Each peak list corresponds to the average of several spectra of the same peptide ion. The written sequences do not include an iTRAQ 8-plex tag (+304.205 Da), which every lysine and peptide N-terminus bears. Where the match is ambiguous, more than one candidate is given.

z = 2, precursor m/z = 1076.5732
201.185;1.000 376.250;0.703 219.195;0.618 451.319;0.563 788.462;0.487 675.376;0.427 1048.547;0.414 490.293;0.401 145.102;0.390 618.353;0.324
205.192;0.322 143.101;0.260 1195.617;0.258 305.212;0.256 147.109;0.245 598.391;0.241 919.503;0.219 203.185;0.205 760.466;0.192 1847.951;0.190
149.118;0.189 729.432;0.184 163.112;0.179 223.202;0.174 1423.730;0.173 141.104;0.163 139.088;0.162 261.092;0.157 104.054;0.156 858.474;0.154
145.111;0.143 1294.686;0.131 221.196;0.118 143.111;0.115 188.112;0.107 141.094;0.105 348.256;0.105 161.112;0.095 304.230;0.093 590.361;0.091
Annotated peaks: {"451.319": "y1", "598.391": "y2", "729.432": "y3", "858.474": "y4", "376.250": "b1", "490.293": "b2", "618.353": "b3", "675.376": "b4", "788.462": "b5", "919.503": "b6", "1048.547": "b7", "1195.617": "b8", "1294.686": "b9", "1423.730": "b10", "348.256": "a1", "590.361": "a3", "760.466": "a5", "261.092": "internal ME", "104.054": "Imm-M", "305.212": "tag ion"}
Shortlist:
1) ANQGIMEFVEMFK: very high
Modifications: only the fixed ones
Formula: C83[13C]14H154N22[15N]2O26S2
Share of listed intensity explained: 54%
Cleavages seen: 12 of 12
Taxon: Escherichia coli
Order not shown by the fragments: none

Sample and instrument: Taxon: Escherichia coli. Fragmentation: HCD.